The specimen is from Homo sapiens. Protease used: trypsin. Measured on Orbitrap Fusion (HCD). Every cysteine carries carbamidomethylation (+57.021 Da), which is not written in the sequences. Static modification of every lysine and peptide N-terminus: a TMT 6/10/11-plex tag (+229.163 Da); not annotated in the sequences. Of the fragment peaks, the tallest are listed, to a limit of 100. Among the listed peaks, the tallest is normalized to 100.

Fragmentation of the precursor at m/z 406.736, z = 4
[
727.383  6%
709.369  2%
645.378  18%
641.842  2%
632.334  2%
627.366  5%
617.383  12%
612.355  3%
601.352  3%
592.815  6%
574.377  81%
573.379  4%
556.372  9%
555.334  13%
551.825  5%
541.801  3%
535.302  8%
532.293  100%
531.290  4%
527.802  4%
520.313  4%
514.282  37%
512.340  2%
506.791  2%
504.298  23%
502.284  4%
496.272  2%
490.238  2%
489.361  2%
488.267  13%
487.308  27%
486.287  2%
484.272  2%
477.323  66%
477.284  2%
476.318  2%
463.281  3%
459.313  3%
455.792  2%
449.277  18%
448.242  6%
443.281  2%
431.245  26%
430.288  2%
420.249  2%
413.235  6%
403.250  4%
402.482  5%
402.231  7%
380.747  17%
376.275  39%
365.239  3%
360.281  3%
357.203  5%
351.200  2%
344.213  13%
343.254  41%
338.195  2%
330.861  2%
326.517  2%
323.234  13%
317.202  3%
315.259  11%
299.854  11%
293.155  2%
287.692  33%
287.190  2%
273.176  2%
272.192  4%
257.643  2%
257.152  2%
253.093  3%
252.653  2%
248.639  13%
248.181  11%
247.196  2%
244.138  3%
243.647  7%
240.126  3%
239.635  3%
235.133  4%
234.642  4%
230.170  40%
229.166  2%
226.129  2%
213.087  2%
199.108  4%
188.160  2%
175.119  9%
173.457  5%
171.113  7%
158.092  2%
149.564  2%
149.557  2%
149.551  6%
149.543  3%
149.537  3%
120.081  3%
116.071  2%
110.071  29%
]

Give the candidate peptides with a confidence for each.
LPDGDHDLKR, 99%

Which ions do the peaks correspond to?
immonium H = 110.071; y1-17 = 158.092; y1 = 175.119; tag ion = 230.170; y5(3+) = 299.854; a1 = 315.259; y3(2+) = 323.234; y6(3+) = 338.195; b1 = 343.254; y7(3+) = 357.203; y4(2+) = 380.747; precursor-18(4+) = 402.231; precursor-17(4+) = 402.482; y5(2+) = 449.277; b7(2+) = 490.238; y6(2+) = 506.791; y7(2+) = 535.302; b3 = 555.334; y8(2+) = 592.815; b4 = 612.355; y9-18(2+) = 632.334; b5-18 = 709.369; b5 = 727.383

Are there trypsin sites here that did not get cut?
Missed cleavages: 1; C-terminal to K9.